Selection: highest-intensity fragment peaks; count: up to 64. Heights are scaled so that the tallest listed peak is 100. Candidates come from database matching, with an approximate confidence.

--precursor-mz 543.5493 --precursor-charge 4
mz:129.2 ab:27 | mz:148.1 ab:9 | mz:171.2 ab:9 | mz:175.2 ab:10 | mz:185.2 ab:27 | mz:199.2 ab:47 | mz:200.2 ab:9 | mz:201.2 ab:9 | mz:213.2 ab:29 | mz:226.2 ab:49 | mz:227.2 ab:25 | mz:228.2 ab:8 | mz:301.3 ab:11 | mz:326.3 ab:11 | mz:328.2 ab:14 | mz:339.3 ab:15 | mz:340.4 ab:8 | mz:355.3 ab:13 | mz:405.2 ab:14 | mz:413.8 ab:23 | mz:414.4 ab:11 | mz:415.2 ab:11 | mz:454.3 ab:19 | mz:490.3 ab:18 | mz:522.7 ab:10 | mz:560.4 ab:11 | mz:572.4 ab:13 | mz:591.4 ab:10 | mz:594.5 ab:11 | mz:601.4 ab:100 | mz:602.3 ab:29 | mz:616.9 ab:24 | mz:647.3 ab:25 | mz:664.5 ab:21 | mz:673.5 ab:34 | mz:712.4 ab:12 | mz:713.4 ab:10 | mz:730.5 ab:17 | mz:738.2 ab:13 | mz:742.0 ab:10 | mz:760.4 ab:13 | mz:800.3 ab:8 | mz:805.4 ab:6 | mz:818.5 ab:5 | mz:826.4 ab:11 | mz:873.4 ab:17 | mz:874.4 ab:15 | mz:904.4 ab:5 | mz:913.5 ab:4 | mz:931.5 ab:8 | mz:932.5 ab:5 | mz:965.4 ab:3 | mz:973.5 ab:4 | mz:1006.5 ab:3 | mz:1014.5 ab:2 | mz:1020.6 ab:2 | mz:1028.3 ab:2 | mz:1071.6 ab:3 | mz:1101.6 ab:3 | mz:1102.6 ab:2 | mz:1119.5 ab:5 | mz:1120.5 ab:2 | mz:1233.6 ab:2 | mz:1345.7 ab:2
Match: IIQVHVKIPDDSPQPKLDE
Estimated confidence: near certain, 99%
Other candidates: none
Mods: none
Elemental formula: C97H159N25O31
Share of listed intensity explained: 42%
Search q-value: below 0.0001
Observed mass: 2170.168 Da
Order taken from the database: V6-K7, P9-D11, P13-Q14, P15-D18
Assigned peaks: 148.1 [y1], 199.2 [a2], 301.3 [y5++], 355.3 [b3], 413.8 [y7++], 454.3 [b4], 572.4 [y10++ or b10++], 591.4 [b5], 601.4 [y5], 602.3 [y5 13C], 664.5 [b12-H2O++], 673.5 [b12++], 712.4 [y6-NH3], 818.5 [b7], 826.4 [y7], 913.5 [y8], 931.5 [b8], 932.5 [b8 13C], 973.5 [y17++], 1020.6 [y18-H2O++], 1345.7 [b12]

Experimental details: Digested with trypsin. Spectra were recorded on Orbitrap Fusion using HCD fragmentation. Low-resolution MS/MS; allow 0.5 m/z on fragment masses.